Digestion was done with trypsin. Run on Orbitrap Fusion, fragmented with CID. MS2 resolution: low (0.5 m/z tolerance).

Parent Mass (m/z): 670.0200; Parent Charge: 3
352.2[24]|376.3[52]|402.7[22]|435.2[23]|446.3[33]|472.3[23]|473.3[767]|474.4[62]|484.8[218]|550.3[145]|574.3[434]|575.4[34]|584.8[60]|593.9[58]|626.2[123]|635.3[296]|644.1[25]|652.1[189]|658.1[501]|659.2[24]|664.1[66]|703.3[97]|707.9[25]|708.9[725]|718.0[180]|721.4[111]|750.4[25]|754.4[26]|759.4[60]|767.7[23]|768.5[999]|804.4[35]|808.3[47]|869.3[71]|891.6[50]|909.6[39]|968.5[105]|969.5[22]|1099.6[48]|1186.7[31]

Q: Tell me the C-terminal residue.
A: The residue is lysine (K).

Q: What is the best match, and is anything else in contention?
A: [+229.1629]-FC[+57.0215]FANVMSTFTPK[+229.1629]
Probability: 99%

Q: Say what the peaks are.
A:
376.3,y1
446.3,y6-H2O++
473.3,y2
474.4,y2 13C
484.8,b6++
550.3,b7++
574.3,y3
575.4,y3 13C
584.8,b8-H2O++
593.9,b8++
635.3,b9-H2O++
664.1,precursor-H2O+++
708.9,b10-H2O++
718.0,b10++
721.4,y4
759.4,b11-H2O++
768.5,b11++
869.3,b5
891.6,y6-H2O
909.6,y6
968.5,b6
969.5,b6 13C
1099.6,b7

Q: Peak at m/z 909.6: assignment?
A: m/z 909.6 is due to y6, that is, the last 6 residues (STFTPK), charge 1+.

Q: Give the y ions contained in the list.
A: y1, y2, y3, y4 and y6.

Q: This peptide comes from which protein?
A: Copii-coated vesicle protein (PAPYR_4655, A0ABQ8UJE8), residues 90 to 102.

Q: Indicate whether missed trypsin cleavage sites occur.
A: No missed cleavages.